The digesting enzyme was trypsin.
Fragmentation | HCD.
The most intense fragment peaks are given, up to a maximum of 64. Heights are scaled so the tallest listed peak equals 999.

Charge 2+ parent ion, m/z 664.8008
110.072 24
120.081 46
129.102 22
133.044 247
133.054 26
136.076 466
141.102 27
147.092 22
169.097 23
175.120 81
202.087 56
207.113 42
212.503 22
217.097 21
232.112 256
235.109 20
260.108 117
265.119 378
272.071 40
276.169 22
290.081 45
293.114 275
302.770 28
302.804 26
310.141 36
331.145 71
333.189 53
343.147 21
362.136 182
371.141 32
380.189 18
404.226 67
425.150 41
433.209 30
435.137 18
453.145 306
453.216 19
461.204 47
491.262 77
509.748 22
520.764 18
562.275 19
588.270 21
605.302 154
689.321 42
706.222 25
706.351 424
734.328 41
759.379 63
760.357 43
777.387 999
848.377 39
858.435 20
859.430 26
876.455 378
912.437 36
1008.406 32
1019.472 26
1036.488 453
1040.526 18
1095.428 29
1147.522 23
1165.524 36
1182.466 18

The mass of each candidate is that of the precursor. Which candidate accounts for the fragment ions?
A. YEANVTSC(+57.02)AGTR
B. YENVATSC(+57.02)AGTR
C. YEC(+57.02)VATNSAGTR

The answer is YEC(+57.02)VATNSAGTR, option C. Counting the matched b and y ions gives 7 for A, 7 for B and 13 for C.

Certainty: 99%
Peak labels:
133.044	immonium C(cam)
136.076	immonium Y
175.120	y1
232.112	int. C(+57.02)V-CO
260.108	int. C(+57.02)V
265.119	a2
272.071	int. EC(+57.02)-H2O
276.169	y2
290.081	int. EC(+57.02)
293.114	b2
331.145	int. C(+57.02)VA
333.189	y3
380.189	y8-H2O^2
404.226	y4
425.150	a3
435.137	b3-H2O
453.145	b3
491.262	y5
588.270	y6-NH3
605.302	y6
689.321	y7-NH3
706.351	y7
759.379	y8-H2O
760.357	y8-NH3
777.387	y8
859.430	y9-NH3
876.455	y9
1036.488	y10
1147.522	y11-H2O
1165.524	y11